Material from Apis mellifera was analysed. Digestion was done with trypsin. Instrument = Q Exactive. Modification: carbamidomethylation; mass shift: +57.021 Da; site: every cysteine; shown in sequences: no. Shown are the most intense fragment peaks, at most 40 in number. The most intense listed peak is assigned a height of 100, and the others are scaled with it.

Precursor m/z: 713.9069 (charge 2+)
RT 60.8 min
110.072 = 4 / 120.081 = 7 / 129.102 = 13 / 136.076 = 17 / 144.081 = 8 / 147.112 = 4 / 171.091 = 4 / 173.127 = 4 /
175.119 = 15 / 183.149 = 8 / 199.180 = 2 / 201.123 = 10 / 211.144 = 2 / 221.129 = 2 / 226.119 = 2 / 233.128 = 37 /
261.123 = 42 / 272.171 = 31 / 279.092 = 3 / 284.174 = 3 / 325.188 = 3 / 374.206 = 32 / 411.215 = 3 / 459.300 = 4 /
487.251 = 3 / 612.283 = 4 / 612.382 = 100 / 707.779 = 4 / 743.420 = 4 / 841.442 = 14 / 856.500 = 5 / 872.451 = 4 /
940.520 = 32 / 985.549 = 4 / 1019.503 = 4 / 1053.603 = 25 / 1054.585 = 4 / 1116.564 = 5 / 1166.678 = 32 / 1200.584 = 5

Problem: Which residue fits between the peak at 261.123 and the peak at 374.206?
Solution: A difference of 113.083 is observed; it matches leucine or isoleucine (L/I), residue mass 113.084.

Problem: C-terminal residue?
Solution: It is arginine (R).

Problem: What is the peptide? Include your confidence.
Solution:
1) PYLIVNDPNLIR - 0.99

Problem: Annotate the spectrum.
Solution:
175.119 y(1) +R
612.382 y(5)
940.520 y(8) +VND
1053.603 y(9) +I
1166.678 y(10) +L
261.123 b(2) +PY
374.206 b(3) +L
233.128 a(2)
325.188 int(PNL)
136.076 imm Y

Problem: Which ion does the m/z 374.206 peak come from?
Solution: mz=374.206; ion=b(3); description=the first 3 residues (PYL), charge 1+

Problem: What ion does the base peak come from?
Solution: Identity of m/z 612.382: y(5) - the last 5 residues (PNLIR), charge 1+.